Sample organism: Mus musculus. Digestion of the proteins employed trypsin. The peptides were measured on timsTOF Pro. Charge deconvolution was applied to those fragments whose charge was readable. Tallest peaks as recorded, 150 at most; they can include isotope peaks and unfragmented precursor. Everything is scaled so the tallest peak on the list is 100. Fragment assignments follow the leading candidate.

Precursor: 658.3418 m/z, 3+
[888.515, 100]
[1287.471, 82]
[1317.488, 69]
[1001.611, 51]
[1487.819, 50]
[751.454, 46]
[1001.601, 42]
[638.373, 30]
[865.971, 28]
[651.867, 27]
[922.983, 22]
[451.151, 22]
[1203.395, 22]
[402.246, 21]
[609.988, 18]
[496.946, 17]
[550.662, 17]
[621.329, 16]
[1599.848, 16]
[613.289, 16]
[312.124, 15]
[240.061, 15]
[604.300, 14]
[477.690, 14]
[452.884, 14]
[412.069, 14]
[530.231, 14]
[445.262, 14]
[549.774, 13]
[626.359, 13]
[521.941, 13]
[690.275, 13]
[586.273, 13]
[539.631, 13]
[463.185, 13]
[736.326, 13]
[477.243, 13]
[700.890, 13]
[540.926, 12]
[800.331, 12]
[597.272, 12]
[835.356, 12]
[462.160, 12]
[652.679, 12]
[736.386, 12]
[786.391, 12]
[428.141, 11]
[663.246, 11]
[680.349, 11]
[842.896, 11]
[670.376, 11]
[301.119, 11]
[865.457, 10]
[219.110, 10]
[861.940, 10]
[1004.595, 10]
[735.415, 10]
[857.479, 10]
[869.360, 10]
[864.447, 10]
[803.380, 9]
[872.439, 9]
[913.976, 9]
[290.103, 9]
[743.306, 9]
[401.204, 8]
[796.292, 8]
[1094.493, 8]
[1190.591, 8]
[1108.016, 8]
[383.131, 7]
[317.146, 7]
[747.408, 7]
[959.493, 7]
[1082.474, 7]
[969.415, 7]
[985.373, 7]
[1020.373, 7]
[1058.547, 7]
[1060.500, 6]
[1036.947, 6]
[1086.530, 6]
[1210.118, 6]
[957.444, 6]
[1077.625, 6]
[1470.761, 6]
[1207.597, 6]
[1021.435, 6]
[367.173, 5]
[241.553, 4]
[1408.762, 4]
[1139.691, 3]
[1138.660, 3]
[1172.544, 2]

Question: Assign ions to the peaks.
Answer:
- 402.246: y(4)
- 638.373: y(6)
- 751.454: y(7)
- 888.515: y(8)
- 1001.601: y(9)
- 1138.660: y(10)
- 700.890: y(12)^2
- 1487.819: y(13)
- 865.457: y(16)^2
- 922.983: y(17)^2
- 835.356: b(9)
- 786.391: b(15)^2
- 735.415: y(13)-18^2
- 913.976: y(17)-18^2

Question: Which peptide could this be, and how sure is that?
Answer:
* GADGGQSVYHIHLHVLGGR (firm, 99%)

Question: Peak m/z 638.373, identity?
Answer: The ion y(6) gives the peak at m/z 638.373; it corresponds to the last 6 residues (HVLGGR), charge 1+.